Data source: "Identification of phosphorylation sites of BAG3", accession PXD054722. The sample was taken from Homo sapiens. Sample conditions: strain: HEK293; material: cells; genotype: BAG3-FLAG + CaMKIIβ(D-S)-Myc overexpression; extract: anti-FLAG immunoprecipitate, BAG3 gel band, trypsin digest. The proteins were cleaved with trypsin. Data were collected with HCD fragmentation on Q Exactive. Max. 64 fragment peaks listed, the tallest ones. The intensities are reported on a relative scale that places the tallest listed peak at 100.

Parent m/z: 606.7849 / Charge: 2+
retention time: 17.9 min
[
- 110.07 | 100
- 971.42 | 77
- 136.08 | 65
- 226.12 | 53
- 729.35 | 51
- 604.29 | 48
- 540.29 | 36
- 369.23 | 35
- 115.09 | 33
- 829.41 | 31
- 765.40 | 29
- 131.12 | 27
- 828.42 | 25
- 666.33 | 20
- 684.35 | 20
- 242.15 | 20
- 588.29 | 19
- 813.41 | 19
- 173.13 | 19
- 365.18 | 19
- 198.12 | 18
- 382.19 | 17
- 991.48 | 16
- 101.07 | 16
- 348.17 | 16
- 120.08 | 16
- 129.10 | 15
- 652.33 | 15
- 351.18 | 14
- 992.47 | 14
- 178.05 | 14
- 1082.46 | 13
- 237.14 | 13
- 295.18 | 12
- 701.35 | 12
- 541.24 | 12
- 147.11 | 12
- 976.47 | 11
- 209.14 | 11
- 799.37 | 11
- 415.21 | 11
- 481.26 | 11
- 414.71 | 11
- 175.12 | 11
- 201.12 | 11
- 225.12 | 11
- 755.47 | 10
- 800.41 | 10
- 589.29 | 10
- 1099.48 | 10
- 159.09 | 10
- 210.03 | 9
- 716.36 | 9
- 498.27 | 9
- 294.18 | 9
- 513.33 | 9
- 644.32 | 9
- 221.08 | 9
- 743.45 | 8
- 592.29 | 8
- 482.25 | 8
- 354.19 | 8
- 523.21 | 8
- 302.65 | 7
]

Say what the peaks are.
immonium Q 101.07, immonium W 159.09, b2-NH3 225.12, b2 242.15, y3 369.23, y4 498.27, y9-H2O++ 541.24, y5 684.35, y6 799.37, y8 971.42, y9-NH3 1082.46, y9 1099.48

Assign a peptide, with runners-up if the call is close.
IQGDDWEPRP (very high, 99%)

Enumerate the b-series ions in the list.
b2.

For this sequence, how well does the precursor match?
Calculated m/z: 606.7858; error: -1.5 ppm.